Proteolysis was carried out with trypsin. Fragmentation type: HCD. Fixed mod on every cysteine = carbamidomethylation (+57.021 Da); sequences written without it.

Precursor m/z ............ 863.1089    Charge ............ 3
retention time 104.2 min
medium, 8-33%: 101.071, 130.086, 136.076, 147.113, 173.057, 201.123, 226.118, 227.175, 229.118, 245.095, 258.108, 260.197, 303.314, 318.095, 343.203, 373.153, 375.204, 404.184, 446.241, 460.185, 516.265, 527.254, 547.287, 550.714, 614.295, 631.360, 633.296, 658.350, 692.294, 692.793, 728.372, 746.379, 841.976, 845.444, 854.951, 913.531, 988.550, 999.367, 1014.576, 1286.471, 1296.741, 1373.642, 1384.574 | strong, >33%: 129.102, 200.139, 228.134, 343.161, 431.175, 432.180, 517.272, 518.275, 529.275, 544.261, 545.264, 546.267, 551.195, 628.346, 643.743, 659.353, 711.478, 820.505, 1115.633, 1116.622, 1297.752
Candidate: NIDLTQEQTSNEVTTSDPQLLLK (prob. 0.90)
PTMs: none | Formula: C109H183N29O43 | Calculated mass: 2586.3025 Da | Mass error: +0.9 ppm | Share of listed intensity explained: 23% | Cleavages seen: 8 of 22 | Precursor neutral mass: 2586.305 Da | Residues the ladder does not order: N1-I2, L4-V13, S16-D17, P18-L21
Labelled peaks: y(1)+ = 147.113, y(2)+ = 260.197, y(6)+ = 711.478, y(8)+ = 913.531, y(9)+ = 1014.576, y(10)+ = 1115.633, b(2)+ = 228.134, b(3)+ = 343.161, y(1)-H2O+ = 129.102, y(1)-NH3+ = 130.086, a(2)+ = 200.139, imm. Q = 101.071